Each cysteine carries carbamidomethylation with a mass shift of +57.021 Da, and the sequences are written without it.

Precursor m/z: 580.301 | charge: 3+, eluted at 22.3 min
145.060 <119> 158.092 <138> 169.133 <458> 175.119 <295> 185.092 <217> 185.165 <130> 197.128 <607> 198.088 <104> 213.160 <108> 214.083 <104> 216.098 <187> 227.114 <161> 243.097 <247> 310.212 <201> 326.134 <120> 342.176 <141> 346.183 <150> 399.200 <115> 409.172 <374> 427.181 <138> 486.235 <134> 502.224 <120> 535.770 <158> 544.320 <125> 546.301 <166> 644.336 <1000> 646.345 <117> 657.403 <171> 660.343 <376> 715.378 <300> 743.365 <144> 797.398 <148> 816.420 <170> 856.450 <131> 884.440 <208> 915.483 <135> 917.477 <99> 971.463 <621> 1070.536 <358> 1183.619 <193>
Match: GSSQPVIVSSHNSLGGGR
How sure: 99%
Modified residues: none; Chemical formula: C71H119N25O26; Matched intensity: 39%; Bond coverage: 10 of 17; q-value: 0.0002; Protein's organism: Madurella mycetomatis; Neutral mass: 1737.881 Da
Ion assignments: {"b2": 145.06, "y1-NH3": 158.09, "y1": 175.12, "b3-H2O": 214.08, "internal PVI": 310.21, "y4": 346.18, "y8²⁺": 399.20, "y10²⁺": 486.24, "y11²⁺": 535.77, "y6": 546.30, "y7": 660.34, "y8": 797.40, "y9": 884.44, "y10": 971.46, "y11": 1070.54, "y12": 1183.62}

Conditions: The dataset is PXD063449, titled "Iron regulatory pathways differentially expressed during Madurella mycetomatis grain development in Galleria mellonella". organism=Madurella mycetomatis. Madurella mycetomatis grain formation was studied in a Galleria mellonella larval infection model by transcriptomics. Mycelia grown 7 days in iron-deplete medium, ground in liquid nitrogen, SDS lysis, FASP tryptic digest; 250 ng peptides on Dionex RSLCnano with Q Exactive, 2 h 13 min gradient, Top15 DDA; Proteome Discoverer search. Recorded for this sample: strain: MM55; material: mycelia; treatment: iron limitation; time: 7 days; medium: iron-deplete yeast nitrogen base with glucose and glutamine, pH 6.5; extract: SDS lysate, FASP tryptic digest. Protease used: trypsin. Tandem mass spectra were obtained on Q Exactive by means of HCD fragmentation.